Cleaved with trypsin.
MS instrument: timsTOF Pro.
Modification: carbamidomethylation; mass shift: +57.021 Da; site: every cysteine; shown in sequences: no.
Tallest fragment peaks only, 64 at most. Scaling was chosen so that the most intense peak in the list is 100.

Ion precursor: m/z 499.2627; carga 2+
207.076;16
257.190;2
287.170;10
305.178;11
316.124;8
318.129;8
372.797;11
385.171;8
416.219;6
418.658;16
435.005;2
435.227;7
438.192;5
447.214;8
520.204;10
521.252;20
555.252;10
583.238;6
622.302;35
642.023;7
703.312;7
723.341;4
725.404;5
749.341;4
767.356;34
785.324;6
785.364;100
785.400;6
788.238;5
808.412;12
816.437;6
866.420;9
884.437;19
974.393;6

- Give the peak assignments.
  305.178 = y3, 521.252 = y5, 622.302 = y6, 785.364 = y7, 884.437 = y8, 287.170 = y3-H2O, 416.219 = y4-H2O, 767.356 = y7-H2O, 866.420 = y8-H2O, 318.129 = int(TSE)

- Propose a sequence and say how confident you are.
  1. IVYTSETGK, secure, 99%

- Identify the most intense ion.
  The ion observed at m/z 785.364 is y7. It represents the last 7 residues (YTSETGK), charge 1+.

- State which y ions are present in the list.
  y3, y5, y6, y7 and y8.